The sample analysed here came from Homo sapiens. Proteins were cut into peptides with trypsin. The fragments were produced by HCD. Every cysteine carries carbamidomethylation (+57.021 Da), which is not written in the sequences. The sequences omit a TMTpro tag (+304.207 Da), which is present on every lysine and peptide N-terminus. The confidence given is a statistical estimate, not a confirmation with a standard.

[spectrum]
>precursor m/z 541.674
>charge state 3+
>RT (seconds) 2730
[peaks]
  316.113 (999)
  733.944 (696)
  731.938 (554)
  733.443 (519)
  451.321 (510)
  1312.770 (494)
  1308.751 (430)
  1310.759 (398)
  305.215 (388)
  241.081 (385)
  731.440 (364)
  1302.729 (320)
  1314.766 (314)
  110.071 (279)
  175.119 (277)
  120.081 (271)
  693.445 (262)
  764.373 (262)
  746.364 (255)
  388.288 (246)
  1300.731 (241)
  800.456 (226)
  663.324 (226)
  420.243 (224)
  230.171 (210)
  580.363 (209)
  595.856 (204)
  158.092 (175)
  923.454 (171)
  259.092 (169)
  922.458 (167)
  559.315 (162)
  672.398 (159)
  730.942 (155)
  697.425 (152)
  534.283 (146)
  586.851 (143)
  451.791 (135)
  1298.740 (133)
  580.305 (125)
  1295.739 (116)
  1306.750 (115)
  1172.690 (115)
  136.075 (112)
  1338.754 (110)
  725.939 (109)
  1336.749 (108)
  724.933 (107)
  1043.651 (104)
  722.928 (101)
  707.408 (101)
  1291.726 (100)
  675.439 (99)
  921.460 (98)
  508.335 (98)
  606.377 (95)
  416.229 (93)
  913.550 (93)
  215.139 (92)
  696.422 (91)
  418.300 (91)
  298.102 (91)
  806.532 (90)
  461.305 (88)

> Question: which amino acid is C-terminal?
That is lysine (K).

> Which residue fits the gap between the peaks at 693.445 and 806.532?
A difference of 113.087 is observed; it matches leucine or isoleucine (L/I), residue mass 113.084.

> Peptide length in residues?
Residues: 8.

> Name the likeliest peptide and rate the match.
DRLQLLEK (0.99)

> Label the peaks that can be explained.
305.215 = tag ion | 420.243 = b1 | 451.321 = y1 | 559.315 = b2-NH3 | 580.363 = y2 | 586.851 = b7++ | 672.398 = b3-NH3 | 675.439 = y3-H2O | 693.445 = y3 | 800.456 = b4-NH3 | 806.532 = y4 | 913.550 = b5-NH3 | 1043.651 = b6 | 1172.690 = b7

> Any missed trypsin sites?
Cleavage was missed after R2, for a total of 1.

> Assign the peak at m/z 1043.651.
The signal at m/z 1043.651 is annotated b6: the first 6 residues (DRLQLL), charge 1+.